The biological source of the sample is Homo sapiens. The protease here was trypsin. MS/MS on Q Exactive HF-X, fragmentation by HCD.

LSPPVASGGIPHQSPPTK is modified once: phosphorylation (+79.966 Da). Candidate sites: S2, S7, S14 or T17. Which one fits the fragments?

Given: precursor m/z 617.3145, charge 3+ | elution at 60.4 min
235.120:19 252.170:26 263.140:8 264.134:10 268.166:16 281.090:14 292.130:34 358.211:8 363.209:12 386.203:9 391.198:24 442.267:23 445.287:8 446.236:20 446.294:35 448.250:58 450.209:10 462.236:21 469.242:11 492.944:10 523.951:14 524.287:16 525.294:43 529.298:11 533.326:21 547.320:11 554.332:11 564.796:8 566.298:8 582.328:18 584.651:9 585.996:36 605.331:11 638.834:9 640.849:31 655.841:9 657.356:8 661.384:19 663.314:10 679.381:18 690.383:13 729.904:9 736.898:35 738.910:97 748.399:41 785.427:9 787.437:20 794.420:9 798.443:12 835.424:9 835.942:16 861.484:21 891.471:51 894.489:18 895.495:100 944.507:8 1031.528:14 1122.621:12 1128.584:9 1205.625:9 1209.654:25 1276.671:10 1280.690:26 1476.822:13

S2 is the site: LS[+79.9663]PPVASGGIPHQSPPTK. The ion evidence from b2 at 281.090, y15²⁺ at 736.898 and y13 at 1276.671 matches a modified S2 and not a modification on S7. The modification must be on S2, not on S14, to fit y8²⁺ at 446.236, y15²⁺ at 736.898 and y8 at 891.471. The assignment to S2 agrees with y4 at 442.267, y15²⁺ at 736.898 and y8 at 891.471, while the assignment to T17 does not.

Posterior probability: 0.99
Fragment assignments: y8 = 891.471 | b9-H3PO4 = 748.399 | y15²⁺ = 736.898 | y4 = 442.267 | b10-H3PO4 = 861.484 | y8²⁺ = 446.236 | y16³⁺ isotope = 524.287 | internal-PVA = 268.166 | y16³⁺ = 523.951 | b2 = 281.090 | y5 = 529.298 | b6-H3PO4 = 547.320 | internal-PVASGG = 469.242 | internal-PHQS = 450.209 | y13 = 1276.671 | y16²⁺ = 785.427 | b14-H3PO4²⁺ = 655.841 | y13²⁺ = 638.834 | y7 = 794.420 | precursor-H3PO4³⁺ = 584.651 | y12 = 1205.625 | y6 = 657.356